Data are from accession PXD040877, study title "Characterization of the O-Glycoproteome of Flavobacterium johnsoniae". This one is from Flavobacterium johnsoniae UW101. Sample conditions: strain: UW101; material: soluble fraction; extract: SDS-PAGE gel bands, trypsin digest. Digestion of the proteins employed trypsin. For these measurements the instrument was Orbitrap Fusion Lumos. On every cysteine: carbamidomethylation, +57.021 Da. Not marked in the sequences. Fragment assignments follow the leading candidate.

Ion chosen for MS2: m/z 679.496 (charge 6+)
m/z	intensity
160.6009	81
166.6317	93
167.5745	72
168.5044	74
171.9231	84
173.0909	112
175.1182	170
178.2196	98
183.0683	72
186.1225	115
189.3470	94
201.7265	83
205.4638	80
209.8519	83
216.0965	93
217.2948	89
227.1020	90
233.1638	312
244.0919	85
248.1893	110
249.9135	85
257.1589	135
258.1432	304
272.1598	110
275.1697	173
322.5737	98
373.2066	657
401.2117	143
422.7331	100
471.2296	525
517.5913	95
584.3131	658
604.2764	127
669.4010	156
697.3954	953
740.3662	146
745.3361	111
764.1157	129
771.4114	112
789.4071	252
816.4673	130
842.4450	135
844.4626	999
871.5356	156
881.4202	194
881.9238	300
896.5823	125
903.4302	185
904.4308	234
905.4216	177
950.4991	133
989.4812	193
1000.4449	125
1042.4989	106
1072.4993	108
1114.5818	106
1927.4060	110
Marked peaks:
| m/z | ion |
|---|---|
| 275.1697 | y2 +QK |
| 789.4071 | y7 |
| 904.4308 | y8 +D |
| 881.4202 | y16 2+ |
| 471.2296 | b4 |
| 584.3131 | b5 +I |
| 697.3954 | b6 +L |
| 844.4626 | b7 +F |
| 422.7331 | b7 2+ |
| 257.1589 | y2-H2O |
| 258.1432 | y2-NH3 |
| 669.4010 | a6 |
| 816.4673 | a7 |
| 216.0965 | int(DQ-CO) |
| 244.0919 | int(DQ) |
| 881.9238 | y16 2+ isotope |
Call: NRAEILFLAADLGHYVGDAHM(ox)PLHTSANHDGQLTDQK
Reliability: 60%